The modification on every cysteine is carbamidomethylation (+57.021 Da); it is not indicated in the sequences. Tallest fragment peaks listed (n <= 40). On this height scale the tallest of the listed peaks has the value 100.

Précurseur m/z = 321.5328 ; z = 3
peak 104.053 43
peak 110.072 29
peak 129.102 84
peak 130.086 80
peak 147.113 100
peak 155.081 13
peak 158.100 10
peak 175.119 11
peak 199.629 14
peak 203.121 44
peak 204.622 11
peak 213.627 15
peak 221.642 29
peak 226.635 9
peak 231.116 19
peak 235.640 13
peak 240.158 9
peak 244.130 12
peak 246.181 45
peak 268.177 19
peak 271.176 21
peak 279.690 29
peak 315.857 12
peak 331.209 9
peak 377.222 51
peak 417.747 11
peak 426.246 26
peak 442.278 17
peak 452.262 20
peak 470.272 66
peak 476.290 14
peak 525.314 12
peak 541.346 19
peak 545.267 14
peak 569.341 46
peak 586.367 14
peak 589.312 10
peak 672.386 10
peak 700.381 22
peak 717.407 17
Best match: KRTTVMVK (99%)
Modifications: none; Elemental formula: C41H79N13O11S; Theoretical neutral mass: 961.5743 Da; Error: +2.4 ppm; Bond coverage: 5 of 7; Organism: Homo sapiens; Stretches of unproven order: R2-T4
Labelled peaks: 104.05 = imm. M | 129.10 = y1-18 | 130.09 = y1-17 | 147.11 = y1 | 203.12 = internal VM-28 | 231.12 = internal VM | 235.64 = b4-17^2 | 246.18 = y2 | 268.18 = b2-17 | 315.86 = parent-17^3 | 377.22 = y3 | 417.75 = y7^2 | 470.27 = b4-17 | 476.29 = y4 | 569.34 = b5-17 | 586.37 = b5 | 700.38 = b6-17 | 717.41 = b6

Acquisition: The material is from Homo sapiens. Experimental condition: material: stimulated saliva; extract: LysC and trypsin digest; method: nano-LC C18 reversed phase, Q Exactive HF, top12 DDA HCD. The digestion used trypsin. Spectra were acquired by HCD fragmentation.